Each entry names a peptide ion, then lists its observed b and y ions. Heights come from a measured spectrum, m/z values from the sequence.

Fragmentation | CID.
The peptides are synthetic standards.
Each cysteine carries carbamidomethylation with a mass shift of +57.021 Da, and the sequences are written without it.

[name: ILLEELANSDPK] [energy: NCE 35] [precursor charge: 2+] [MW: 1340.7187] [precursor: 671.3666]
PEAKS
227.175/32% "b2"
244.166/71% "y2"
316.156/1% "y6++"
340.259/15% "b3"
359.193/20% "y3"
437.219/1% "y8++"
446.225/21% "y4"
469.302/18% "b4"
501.741/2% "y9++"
560.267/71% "y5"
598.345/31% "b5"
614.825/10% "y11++"
631.305/86% "y6"
711.429/38% "b6"
744.389/53% "y7"
782.466/41% "b7"
873.431/70% "y8"
896.509/15% "b8"
983.541/24% "b9"
1002.474/68% "y9"
1098.568/74% "b10"
1115.558/100% "y10"
1195.620/2% "b11"
1228.642/4% "y11"
//

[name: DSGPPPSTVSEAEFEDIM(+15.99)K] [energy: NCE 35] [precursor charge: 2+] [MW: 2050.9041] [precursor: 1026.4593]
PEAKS
294.148/1% "y2"
357.140/2% "b4"
407.232/3% "y3"
454.193/1% "b5"
522.259/8% "y4"
551.246/1% "b6"
564.250/1% "y9++"
638.278/2% "b7"
651.302/6% "y5"
657.300/1% "y11++"
739.326/4% "b8"
751.340/1% "y13++"
798.370/16% "y6"
799.866/5% "y14++"
838.394/13% "b9"
848.393/10% "y15++"
896.919/100% "y16++"
927.413/15% "y7"
968.946/9% "y18++"
998.450/18% "y8"
1054.469/4% "b11"
1125.506/4% "b12"
1127.493/7% "y9"
1214.525/43% "y10"
1254.548/8% "b13"
1313.593/13% "y11"
1401.617/4% "b14"
1414.641/10% "y12"
1501.673/2% "y13"
1530.659/7% "b15"
1598.725/9% "y14"
1645.686/4% "b16"
1695.778/12% "y15"
1758.771/2% "b17"
1792.831/1% "y16"
1849.852/1% "y17"
1905.806/2% "b18"
//

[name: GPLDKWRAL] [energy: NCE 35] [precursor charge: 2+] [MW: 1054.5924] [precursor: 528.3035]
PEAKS
155.081/1% "b2"
203.139/1% "y2"
256.147/1% "b5++"
268.166/2% "b3"
337.211/1% "y5++"
349.187/1% "b6++"
359.240/9% "y3"
383.193/7% "b4"
394.724/2% "y6++"
427.238/6% "b7++"
451.266/2% "y7++"
462.756/100% "b8++"
499.793/5% "y8++"
511.287/7% "b5"
545.319/15% "y4"
673.414/12% "y5"
697.367/5% "b6"
788.441/13% "y6"
853.468/1% "b7"
901.525/4% "y7"
924.505/16% "b8"
998.578/1% "y8"
//

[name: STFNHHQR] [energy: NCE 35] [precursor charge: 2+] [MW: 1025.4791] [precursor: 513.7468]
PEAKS
175.119/16% "y1"
189.087/4% "b2"
289.151/12% "y4++"
294.132/1% "b5++"
303.178/48% "y2"
336.155/2% "b3"
346.173/20% "y5++"
362.662/2% "b6++"
419.707/100% "y6++"
426.691/4% "b7++"
440.236/85% "y3"
450.198/18% "b4"
470.231/28% "y7++"
577.295/44% "y4"
587.257/27% "b5"
691.338/33% "y5"
724.316/33% "b6"
838.407/19% "y6"
852.375/19% "b7"
//

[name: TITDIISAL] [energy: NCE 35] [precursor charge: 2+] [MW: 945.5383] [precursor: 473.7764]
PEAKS
203.139/5% "y2"
215.139/3% "b2"
290.171/51% "y3"
316.187/1% "b3"
403.255/30% "y4"
431.214/4% "b4"
516.339/2% "y5"
544.298/28% "b5"
631.366/2% "y6"
657.382/100% "b6"
732.414/5% "y7"
744.414/9% "b7"
815.451/28% "b8"
//

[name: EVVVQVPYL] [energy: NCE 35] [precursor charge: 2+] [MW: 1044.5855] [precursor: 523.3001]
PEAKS
229.118/11% "b2"
295.165/3% "y2"
328.187/5% "b3"
392.218/100% "y3"
427.255/9% "b4"
491.286/43% "y4"
555.314/18% "b5"
619.345/7% "y5"
654.382/77% "b6"
718.413/11% "y6"
751.435/4% "b7"
817.482/9% "y7"
914.498/29% "b8"
916.550/2% "y8"
//

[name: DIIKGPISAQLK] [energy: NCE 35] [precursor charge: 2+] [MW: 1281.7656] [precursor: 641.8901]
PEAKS
229.118/11% "b2"
260.197/2% "y2"
330.208/1% "y6++"
342.202/8% "b3"
369.231/1% "b7++"
378.734/1% "y7++"
388.255/1% "y3"
407.245/1% "y8++"
412.747/1% "b8++"
448.266/1% "b9++"
459.293/3% "y4"
470.297/2% "b4"
471.293/35% "y9++"
512.295/1% "b10++"
527.835/38% "y10++"
546.325/8% "y5"
568.837/1% "b11++"
584.377/14% "y11++"
624.372/2% "b6"
659.409/1% "y6"
737.456/2% "b7"
756.461/28% "y7"
813.483/100% "y8"
824.488/1% "b8"
895.525/2% "b9"
941.578/25% "y9"
1023.583/5% "b10"
1054.662/5% "y10"
1136.667/5% "b11"
1167.746/1% "y11"
//